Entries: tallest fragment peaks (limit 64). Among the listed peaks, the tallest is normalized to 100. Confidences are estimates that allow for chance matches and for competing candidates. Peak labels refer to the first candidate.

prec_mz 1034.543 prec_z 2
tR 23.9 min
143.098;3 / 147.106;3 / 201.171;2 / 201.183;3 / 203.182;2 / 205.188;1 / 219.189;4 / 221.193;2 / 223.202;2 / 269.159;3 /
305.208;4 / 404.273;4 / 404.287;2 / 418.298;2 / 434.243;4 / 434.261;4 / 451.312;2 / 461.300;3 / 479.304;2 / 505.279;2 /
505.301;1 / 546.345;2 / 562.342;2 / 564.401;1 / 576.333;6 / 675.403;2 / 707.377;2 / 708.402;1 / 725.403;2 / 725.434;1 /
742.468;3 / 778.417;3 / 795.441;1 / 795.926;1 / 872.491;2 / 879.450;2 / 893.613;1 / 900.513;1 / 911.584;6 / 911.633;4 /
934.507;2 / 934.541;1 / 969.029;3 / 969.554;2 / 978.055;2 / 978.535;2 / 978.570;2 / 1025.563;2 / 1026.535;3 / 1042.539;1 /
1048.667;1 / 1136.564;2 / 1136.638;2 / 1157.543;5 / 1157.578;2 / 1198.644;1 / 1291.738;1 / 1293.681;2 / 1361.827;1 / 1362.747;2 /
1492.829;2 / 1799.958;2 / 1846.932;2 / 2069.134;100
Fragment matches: y(2)+ +HI 269.159, y(4)+ +PI 479.304, y(5)+ +K(+304.21) 911.584, y(10)+ 1492.829, b(1)+ +(+304.21)-E 434.261, b(2)+ +A 505.301, b(3)+ +A 576.333, b(4)+ +M 707.377, b(5)+ +A 778.417, b(6)+ +T 879.450, b(7)+ +Y 1042.539, b(8)+ +D 1157.543, b(9)++ +K(+304.21) 795.441, b(11)+ +PI 1799.958, b(11)++ 900.513, b(12)++ +H 969.029, prec-H2O++ 1025.563
Candidate: (+304.21)-EAAMATYDK(+304.21)PIHI
Estimated probability: 99%
Formula: C79[13C]14H150N22[15N]2O26S; Monoisotopic mass: 2067.1284 Da; Bonds covered: 11 of 12; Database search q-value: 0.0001; Precursor neutral mass: 2067.071 Da; Residues the ladder does not order: P10-I11

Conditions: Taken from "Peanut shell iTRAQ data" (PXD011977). Sample origin: Arachis hypogaea. Conditions of this sample: run type: fraction series; material: shell; extract: high-pH reversed-phase peptide fraction; itraq channels: mixed treatment conditions. Digestion enzyme: trypsin. Analysis was carried out on TripleTOF 5600.